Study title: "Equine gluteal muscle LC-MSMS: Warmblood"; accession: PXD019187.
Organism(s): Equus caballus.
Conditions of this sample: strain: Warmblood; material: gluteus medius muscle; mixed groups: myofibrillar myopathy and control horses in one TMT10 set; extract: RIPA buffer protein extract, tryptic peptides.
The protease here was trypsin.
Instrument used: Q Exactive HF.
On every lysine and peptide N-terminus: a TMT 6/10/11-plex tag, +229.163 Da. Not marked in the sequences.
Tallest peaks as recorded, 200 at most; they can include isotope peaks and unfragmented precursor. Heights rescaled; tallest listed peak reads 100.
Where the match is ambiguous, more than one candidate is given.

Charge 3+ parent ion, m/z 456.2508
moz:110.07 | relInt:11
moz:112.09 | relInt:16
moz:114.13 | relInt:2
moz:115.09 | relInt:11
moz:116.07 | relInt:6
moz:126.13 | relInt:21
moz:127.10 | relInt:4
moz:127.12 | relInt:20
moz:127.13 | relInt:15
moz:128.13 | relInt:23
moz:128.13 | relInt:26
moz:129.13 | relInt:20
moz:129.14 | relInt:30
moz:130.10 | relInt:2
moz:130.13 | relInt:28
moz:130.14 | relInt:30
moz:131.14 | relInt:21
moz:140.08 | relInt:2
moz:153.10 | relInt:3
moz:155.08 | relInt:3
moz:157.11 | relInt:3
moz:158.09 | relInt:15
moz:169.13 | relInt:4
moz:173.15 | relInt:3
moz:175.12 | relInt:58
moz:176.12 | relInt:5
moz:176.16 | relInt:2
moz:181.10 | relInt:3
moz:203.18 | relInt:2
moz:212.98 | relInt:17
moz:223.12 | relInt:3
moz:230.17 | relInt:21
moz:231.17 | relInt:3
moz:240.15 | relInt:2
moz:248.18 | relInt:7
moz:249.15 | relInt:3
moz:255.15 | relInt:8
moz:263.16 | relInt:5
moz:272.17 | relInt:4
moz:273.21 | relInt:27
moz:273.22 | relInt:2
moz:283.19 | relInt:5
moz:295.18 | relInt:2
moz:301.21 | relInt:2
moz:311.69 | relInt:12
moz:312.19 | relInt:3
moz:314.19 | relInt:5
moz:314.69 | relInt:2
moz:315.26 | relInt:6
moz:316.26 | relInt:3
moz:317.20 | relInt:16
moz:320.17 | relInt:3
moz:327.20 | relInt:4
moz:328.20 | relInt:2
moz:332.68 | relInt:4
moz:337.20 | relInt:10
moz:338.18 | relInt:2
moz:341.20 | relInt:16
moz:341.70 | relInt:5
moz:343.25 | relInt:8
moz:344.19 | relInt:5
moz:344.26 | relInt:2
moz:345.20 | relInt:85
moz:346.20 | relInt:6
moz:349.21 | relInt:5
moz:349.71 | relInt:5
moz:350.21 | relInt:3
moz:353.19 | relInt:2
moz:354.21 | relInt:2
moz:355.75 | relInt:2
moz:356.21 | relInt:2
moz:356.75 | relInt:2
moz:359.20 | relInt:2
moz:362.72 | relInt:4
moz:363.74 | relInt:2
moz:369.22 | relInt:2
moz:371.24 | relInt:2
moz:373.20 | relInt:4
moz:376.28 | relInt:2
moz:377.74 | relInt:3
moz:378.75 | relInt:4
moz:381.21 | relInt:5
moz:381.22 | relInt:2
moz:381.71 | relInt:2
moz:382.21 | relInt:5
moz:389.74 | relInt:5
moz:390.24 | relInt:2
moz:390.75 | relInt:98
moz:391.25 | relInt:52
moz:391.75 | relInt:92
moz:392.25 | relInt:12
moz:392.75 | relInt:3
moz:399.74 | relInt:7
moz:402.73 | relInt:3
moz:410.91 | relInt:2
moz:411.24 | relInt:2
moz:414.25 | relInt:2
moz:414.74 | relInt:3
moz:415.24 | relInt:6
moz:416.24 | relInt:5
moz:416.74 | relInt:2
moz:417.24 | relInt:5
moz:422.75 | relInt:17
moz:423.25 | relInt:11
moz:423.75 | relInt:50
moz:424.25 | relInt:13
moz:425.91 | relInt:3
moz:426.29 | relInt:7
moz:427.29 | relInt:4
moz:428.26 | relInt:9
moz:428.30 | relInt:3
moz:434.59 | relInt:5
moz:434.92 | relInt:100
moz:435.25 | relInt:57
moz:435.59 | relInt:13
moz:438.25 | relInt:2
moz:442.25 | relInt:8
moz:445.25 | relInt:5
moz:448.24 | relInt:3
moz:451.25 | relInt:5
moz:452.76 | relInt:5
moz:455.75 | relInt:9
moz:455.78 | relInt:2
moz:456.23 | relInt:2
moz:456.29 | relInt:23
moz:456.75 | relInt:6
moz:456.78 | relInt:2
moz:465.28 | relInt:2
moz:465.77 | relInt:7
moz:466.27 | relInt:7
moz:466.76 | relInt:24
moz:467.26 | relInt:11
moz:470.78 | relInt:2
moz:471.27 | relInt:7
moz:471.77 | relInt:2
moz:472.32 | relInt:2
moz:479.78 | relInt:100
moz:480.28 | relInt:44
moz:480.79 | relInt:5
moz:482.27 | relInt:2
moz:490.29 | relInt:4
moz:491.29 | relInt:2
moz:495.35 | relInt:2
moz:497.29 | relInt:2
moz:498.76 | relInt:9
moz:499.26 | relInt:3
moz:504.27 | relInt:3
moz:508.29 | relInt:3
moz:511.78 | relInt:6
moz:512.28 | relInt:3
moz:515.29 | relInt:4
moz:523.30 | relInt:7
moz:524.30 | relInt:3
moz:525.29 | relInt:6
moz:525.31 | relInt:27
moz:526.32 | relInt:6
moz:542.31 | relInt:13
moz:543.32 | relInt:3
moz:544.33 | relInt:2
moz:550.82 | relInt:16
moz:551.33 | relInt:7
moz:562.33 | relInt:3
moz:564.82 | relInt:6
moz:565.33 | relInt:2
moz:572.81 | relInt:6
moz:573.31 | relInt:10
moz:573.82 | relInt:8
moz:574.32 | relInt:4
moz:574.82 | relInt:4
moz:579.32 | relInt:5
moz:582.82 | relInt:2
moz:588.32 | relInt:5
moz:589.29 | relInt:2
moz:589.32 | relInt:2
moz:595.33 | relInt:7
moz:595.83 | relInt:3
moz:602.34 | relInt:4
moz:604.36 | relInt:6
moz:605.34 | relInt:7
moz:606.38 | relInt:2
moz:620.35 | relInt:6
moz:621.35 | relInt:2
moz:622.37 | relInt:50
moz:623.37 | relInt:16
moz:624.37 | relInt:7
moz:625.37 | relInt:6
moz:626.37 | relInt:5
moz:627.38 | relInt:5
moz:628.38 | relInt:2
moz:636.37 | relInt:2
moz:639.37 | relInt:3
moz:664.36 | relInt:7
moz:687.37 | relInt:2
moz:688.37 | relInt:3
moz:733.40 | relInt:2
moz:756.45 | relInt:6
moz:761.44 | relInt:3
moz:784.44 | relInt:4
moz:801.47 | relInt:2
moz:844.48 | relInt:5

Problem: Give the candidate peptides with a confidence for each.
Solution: {"DPM[Oxidation]RPPGPVR": "98%"}

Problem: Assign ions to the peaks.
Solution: 112.09 (immonium R-NH3); 126.13 (tag reporter); 127.12 (tag reporter); 127.13 (tag reporter); 128.13 (tag reporter); 128.13 (tag reporter); 129.13 (tag reporter); 129.14 (tag reporter); 130.13 (tag reporter); 130.14 (tag reporter); 131.14 (tag reporter); 157.11 (y1-H2O); 158.09 (y1-NH3); 175.12 (y1); 176.12 (y1 iso1); 230.17 (whole tag); 231.17 (whole tag iso1); 263.16 (y5^2); 311.69 (y6^2); 312.19 (y6^2 iso1); 317.20 (a1); 345.20 (b1); 346.20 (b1 iso1); 354.21 (y3-NH3); 371.24 (y3); 373.20 (b4^2); 381.22 (y7-NH3^2); 389.74 (y7^2); 390.24 (y7^2 iso1); 411.24 (y4-NH3); 414.25 (a2); 428.26 (y4); 434.92 (p-CH4SO^3); 435.25 (p-CH4SO^3 iso1); 435.59 (p-CH4SO^3 iso2); 442.25 (b2); 479.78 (y9-CH4SO^2); 480.28 (y9-CH4SO^2 iso1); 480.79 (y9-CH4SO^2 iso2); 498.76 (b7^2); 499.26 (b7^2 iso1); 508.29 (y5-NH3); 511.78 (y9^2); 512.28 (y9^2 iso1); 525.29 (b3-CH4SO); 525.31 (y5); 526.32 (y5 iso1); 589.29 (b3); 605.34 (y6-NH3); 622.37 (y6); 623.37 (y6 iso1); 624.37 (y6 iso2); 761.44 (y7-NH3)